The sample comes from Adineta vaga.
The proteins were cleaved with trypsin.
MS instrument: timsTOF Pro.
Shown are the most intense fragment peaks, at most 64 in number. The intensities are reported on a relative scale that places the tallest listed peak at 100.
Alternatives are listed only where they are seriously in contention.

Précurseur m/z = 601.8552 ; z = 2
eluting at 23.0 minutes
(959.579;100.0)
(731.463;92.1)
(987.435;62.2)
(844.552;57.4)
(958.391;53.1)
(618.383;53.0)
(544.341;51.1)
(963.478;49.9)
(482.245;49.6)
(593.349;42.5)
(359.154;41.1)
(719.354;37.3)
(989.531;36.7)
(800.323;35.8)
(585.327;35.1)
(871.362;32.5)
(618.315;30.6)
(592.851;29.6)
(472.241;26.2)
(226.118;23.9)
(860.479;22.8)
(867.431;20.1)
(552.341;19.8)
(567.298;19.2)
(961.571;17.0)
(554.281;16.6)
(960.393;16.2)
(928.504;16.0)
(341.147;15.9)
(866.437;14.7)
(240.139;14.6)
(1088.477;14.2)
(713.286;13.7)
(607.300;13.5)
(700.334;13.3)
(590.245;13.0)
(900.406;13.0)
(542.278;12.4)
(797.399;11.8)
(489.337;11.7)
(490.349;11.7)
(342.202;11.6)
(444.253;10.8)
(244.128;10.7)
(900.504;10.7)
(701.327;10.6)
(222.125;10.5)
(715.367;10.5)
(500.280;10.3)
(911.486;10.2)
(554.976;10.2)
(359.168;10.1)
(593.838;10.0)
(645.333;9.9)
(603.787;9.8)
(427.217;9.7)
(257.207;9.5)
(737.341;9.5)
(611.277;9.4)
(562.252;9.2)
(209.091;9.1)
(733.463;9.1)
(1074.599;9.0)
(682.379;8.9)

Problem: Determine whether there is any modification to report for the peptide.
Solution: No reportable modification.

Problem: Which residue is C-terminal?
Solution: Lysine, i.e. K.

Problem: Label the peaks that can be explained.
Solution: b2-H2O (226.118), b2 (244.128), b3-H2O (341.147), internal DLI (342.202), b3 (359.154), b4 (472.241), y4 (489.337), y9^2 (544.341), b5 (585.327), parent-H2O^2 (592.851), parent-NH3^2 (593.349), y5 (618.383), y6 (731.463), b7-H2O (797.399), y7 (844.552), a8 (900.504), b8-NH3 (911.486), b8 (928.504), y8 (959.579)

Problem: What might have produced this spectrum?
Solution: DKDLIETIKK
Confidence: 0.99

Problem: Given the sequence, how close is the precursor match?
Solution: The m/z should be 601.8532 in theory, so the error is +3.4 ppm.

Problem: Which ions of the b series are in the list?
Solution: b2, b3, b4, b5 and b8.

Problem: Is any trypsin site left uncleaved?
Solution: 2 found, after K2 and K9.